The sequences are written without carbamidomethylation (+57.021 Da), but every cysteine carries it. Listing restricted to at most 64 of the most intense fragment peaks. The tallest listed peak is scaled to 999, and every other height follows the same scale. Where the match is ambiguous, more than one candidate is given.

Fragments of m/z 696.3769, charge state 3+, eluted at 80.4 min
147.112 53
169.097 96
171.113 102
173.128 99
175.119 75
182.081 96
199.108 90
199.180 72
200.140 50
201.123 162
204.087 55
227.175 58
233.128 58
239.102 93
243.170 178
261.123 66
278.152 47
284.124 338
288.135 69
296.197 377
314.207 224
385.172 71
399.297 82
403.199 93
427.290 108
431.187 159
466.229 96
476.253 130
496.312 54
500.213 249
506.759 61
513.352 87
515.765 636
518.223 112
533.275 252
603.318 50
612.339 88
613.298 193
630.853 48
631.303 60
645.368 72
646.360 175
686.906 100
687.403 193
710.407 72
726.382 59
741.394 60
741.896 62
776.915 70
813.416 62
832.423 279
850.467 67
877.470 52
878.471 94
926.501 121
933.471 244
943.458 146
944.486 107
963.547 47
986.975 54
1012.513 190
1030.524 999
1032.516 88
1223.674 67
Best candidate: ISLLPADFSIPTGELGPTMK
Confidence: 99%
Mods: none
Molecular formula: C95H155N21O29S
Theoretical neutral mass: 2086.1020 Da
Explained intensity: 62%
Source protein: long-chain-fatty-acid--CoA ligase (PSYICH_LOCUS13711, A0A9P0D114)
Protein's organism: Psylliodes chrysocephalus
Measured neutral mass: 2086.109 Da
Marked peaks: y1 147.112, y2 278.152, y4 476.253, y5 533.275, y6 646.360, y8 832.423, y9 933.471, y10 1030.524, y10++ 515.765, b2 201.123, b3 314.207, b4 427.290, b7 710.407, y2-NH3 261.123, y10-H2O 1012.513, y10-H2O++ 506.759, b3-H2O 296.197, b9-H2O 926.501, a2 173.128, a4 399.297, int(PA) 169.097, int(LG) 171.113, int(PT) 199.108, int(LL-CO) 199.180, int(LL) 227.175, int(PAD) 284.124, int(PTGE) 385.172, int(PADFS) 518.223

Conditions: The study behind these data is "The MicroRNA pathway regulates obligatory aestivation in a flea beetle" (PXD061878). Organism: Psylliodes chrysocephalus. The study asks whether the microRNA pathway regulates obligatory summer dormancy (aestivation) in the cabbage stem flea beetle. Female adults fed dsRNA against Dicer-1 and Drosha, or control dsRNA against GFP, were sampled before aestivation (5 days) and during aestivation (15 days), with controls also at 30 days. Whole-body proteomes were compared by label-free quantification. Proteins were cut into peptides with trypsin. Mass spectrometer Q Exactive, fragmentation HCD.